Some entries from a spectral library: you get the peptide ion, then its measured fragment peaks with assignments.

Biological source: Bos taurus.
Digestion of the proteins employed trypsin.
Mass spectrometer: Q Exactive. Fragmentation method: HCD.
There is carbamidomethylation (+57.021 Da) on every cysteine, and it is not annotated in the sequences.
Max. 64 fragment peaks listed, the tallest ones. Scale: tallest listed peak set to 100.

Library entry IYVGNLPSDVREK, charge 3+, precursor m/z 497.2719
BEGIN PEAKS
147.113,11 <y1>
172.072,11 <internal GN>
175.119,7
183.113,7
199.180,9
200.139,13 <internal NL-CO>
201.123,9
227.176,4
228.134,4 <internal NL>
229.118,10
235.144,11 <internal YV-CO>
248.161,8
249.160,58 <a2>
263.138,5 <internal YV>
271.140,32 <internal VGN>
277.154,23 <b2>
285.155,5 <internal GNL>
305.182,5
308.124,10
318.148,7
356.229,15
364.235,4
376.224,6 <b3>
384.226,7 <internal VGNL>
385.258,7
391.702,4
415.550,5
415.722,22 <y7 2+>
421.214,4
421.556,11
460.240,19
465.258,5
472.261,6 <y8 2+>
489.307,5
516.300,5
530.263,4 <b5-NH3>
531.325,22 <y4>
547.285,5 <b5>
549.285,4 <y10-NH3 2+>
557.797,17 <y10 2+>
563.297,10
573.326,12
577.298,7
587.335,6
588.337,7
598.818,4
607.331,25 <y11 2+>
622.822,6
631.829,5
636.377,6
676.369,10
686.412,10
688.862,7 <y12 2+>
689.364,7 <y12 2+ M+1>
702.332,5
716.444,8
733.384,13 <y6>
765.411,15
812.433,7 <y7-H2O>
830.437,100 <y7>
880.440,19
889.465,4
943.520,6 <y8>
1114.589,9 <y10>
END PEAKS
Estimated probability: 99%

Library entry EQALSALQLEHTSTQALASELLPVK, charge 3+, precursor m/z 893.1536
BEGIN PEAKS
147.076,7
147.113,15 <y1>
157.133,5
169.134,7 <internal PV-CO>
197.128,8 <internal PV>
212.103,7
230.113,6 <a2>
240.098,57 <b2-H2O>
241.078,7
258.108,28 <b2>
261.159,6
272.160,6 <internal ALS>
283.140,8
311.134,94 <b3-H2O>
329.145,32 <b3>
343.234,100 <y3>
396.224,18
424.218,28 <b4-H2O>
442.232,5 <b4>
456.319,29 <y4>
493.239,10
511.251,12 <b5-H2O>
564.277,14
569.401,9 <y5>
582.287,11 <b6-H2O>
695.371,9 <b7-H2O>
698.444,9 <y6>
726.376,6
779.388,6
785.476,35 <y7>
797.942,9 <y15 2+>
810.408,6 <b15-H2O 2+>
837.420,5
845.923,14 <b16-H2O 2+>
854.928,13 <b16 2+>
856.514,51 <y8>
862.461,6 <y16 2+>
880.452,6
919.007,8 <y17 2+>
969.598,31 <y9>
974.042,7
974.527,16 <y18-NH3 2+>
983.035,10 <y18 2+>
1039.578,23 <y19 2+>
1040.620,30
1041.639,13
1066.581,7 <y20-NH3 2+>
1075.098,24 <y20 2+>
1109.585,12
1110.107,12 <y21-NH3 2+>
1118.618,57 <y21 2+>
1120.097,11
1168.697,7 <y11>
1175.160,23 <y22 2+>
1184.538,7
1210.681,38 <y23 2+>
1269.743,7 <y12>
1356.777,11 <y13>
1380.707,5
1381.711,5
1411.669,5
1457.826,10 <y14>
1594.882,9 <y15>
1894.002,5
END PEAKS
Estimated probability: 99%

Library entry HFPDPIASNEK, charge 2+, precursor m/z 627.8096
BEGIN PEAKS
147.113,13 <y1>
167.081,21
175.119,7
185.092,22
212.121,6
213.087,6
215.084,8
216.099,6
221.128,5
226.082,11
230.114,4
233.095,26
243.080,12
244.093,26
244.165,3
246.157,6
249.123,5
249.160,3
257.139,79 <a2>
261.091,8
268.108,4
277.155,5
285.134,100 <b2>
294.181,20
298.138,3
303.986,6
334.176,8
343.163,6
351.202,13
357.122,29
375.134,4
390.197,3 <y3>
405.212,5
422.240,6
423.229,4
453.247,5
469.138,6
477.228,8 <y4>
479.735,8
486.165,23
497.213,6 <b4>
504.175,4
514.263,5
522.200,6
523.287,29
540.213,11
548.268,12 <y5>
559.277,5 <y10 2+>
634.319,12
652.330,60
741.385,5 <y7-NH3>
751.398,49
758.404,54 <y7>
831.398,6
862.436,7
873.421,4 <y8>
880.440,17
908.407,6
953.463,5 <y9-NH3>
970.484,94 <y9>
977.453,7
994.484,38
1007.472,4
1117.547,8 <y10>
END PEAKS
Estimated probability: 99%